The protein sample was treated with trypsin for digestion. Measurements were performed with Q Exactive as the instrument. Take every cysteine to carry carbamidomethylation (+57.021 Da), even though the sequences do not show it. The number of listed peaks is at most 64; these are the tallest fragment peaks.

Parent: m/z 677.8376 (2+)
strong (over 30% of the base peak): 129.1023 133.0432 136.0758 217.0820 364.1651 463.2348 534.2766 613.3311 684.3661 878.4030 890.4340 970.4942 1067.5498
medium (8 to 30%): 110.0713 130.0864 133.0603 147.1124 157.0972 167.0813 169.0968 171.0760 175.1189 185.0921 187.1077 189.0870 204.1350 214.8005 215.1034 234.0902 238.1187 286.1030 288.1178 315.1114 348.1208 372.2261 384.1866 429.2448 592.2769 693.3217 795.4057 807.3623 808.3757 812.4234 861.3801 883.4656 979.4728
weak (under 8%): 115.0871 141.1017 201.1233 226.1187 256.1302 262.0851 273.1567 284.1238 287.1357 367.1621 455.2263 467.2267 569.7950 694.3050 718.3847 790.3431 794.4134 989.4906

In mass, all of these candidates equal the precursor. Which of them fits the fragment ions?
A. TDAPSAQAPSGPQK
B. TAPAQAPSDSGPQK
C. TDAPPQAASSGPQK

A

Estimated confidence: fairly high
Fragment ions:
y1-18: 129.1023
y1-17: 130.0864
internal AP-28: 141.1017
y1: 147.1124
internal PS-28: 157.0972
internal PS-18: 167.0813
internal AP: 169.0968
internal PS: 185.0921
a2: 189.0870
b2: 217.0820
internal PQ: 226.1187
internal APS-18: 238.1187
internal APS: 256.1302
internal DAP: 284.1238
internal SAQ: 287.1357
b3: 288.1178
b4-18: 367.1621
y3: 372.2261
internal PSAQ: 384.1866
y4: 429.2448
internal PSAQA: 455.2263
internal PSGPQ: 467.2267
y11^2+: 534.2766
y12^2+: 569.7950
y6: 613.3311
y7: 684.3661
y8-18: 794.4134
y8-17: 795.4057
y8: 812.4234
y9: 883.4656
y10: 970.4942
y11: 1067.5498
Probable second peptide in the scan: VDCTANTEVCGK, 2+, precursor 677.29. Ions: y2 204.1350, b2 215.1034, y3 364.1651, y4 463.2348, y5 592.2769, y6 693.3217, y7 807.3623, y8 878.4030